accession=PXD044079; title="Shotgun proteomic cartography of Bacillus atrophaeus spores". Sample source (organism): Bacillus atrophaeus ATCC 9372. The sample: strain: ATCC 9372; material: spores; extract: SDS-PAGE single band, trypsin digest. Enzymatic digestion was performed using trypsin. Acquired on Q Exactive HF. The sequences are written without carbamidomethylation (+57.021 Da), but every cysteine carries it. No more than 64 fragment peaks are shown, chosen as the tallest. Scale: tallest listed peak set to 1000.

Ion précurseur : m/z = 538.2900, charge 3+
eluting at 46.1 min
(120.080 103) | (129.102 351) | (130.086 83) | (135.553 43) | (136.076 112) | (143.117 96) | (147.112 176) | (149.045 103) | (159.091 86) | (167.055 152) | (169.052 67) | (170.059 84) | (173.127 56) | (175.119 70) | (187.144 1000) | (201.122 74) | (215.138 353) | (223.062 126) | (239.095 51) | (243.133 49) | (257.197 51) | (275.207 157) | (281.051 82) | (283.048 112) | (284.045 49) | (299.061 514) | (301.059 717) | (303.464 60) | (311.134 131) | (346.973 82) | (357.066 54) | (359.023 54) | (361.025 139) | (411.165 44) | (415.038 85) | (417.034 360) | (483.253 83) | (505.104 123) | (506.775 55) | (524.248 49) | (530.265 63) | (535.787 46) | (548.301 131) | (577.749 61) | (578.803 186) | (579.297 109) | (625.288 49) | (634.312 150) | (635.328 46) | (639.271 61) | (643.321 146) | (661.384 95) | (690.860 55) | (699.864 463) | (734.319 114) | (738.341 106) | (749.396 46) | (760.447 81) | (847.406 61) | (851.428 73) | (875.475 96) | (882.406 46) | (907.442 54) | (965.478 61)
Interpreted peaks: 147.112 [y(1)+]; 275.207 [y(2)+]; 548.301 [y(5)+]; 661.384 [y(6)+]; 760.447 [y(7)+]; 875.475 [y(8)+]; 506.775 [y(9)++]; 578.803 [y(11)++]; 643.321 [y(12)++]; 699.864 [y(13)++]; 215.138 [b(2)+]; 129.102 [y(1)-H2O+]; 130.086 [y(1)-NH3+]; 257.197 [y(2)-H2O+]; 634.312 [y(12)-H2O++]; 690.860 [y(13)-H2O++]; 187.144 [a(2)+]
Top candidate: TLLESGHDVIASDKK
Assignment confidence: confident
Modified residues: none
Formula: C69H117N19O25
Calculated monoisotopic mass: 1611.8468 Da
Precursor error: +0.8 ppm
Backbone bonds with an ion: 10 of 14
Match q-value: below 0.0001
Protein: NAD-dependent epimerase/dehydratase (BATR1942_02400, A0ABN3Z690)
Protein positions: 42-56
Species: Bacillus atrophaeus
Neutral mass: 1611.848 Da
Order not shown by the fragments: T1-L2, S5-G6, A11-D13